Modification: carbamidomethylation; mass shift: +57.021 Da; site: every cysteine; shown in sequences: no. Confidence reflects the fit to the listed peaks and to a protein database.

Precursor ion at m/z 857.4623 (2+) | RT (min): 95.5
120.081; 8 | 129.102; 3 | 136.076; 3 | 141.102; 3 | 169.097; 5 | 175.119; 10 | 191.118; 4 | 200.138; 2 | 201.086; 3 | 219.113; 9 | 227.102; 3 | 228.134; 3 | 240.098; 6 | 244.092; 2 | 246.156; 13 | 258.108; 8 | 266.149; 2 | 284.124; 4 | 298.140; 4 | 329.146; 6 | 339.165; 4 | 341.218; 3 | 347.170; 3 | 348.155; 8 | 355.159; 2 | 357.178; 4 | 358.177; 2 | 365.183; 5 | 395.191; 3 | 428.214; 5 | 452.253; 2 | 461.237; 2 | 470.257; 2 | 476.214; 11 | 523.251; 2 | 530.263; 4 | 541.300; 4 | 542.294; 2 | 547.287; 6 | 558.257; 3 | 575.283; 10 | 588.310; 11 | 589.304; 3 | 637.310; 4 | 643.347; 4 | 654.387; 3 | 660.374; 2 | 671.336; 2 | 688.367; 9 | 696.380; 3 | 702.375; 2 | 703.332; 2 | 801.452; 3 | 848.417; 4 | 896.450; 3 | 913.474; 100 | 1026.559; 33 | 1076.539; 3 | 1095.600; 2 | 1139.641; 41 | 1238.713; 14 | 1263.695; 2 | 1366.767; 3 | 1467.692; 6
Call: FAEQVLLPLDQIGDR
Match confidence: 0.99
PTMs: none | Formula: C77H124N20O24 | Monoisotopic mass: 1712.9097 Da | Share of listed intensity explained: 76% | Backbone bonds with an ion: 10 of 14 | Precursor neutral mass: 1712.910 Da
Marked peaks:
913.474: y8
1139.641: y10
1026.559: y9
1238.713: y11
476.214: b4
588.310: y5
175.119: y1
575.283: b5
688.367: b6
219.113: b2
120.081: imm(F)
258.108: internal-EQ
348.155: b3
329.146: internal-AEQ
547.287: a5
240.098: internal-EQ-H2O
428.214: internal-AEQV
357.178: internal-EQV
339.165: internal-EQV-H2O
191.118: a2
228.134: internal-QV
347.170: y3
896.450: y8-NH3
801.452: b7
201.086: internal-AE
1366.767: y12
341.218: internal-QVL
558.257: b5-NH3
703.332: y6
660.374: a6
671.336: b6-NH3
200.138: internal-QV-CO
244.092: internal-DQ

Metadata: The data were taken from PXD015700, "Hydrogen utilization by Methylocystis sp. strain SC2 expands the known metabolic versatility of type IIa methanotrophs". The biological material was derived from Methylocystis hydrogenophila. Sample details: strain: SC2; material: cells. Proteolytic enzyme: trypsin. Mass spectrometer: Q Exactive.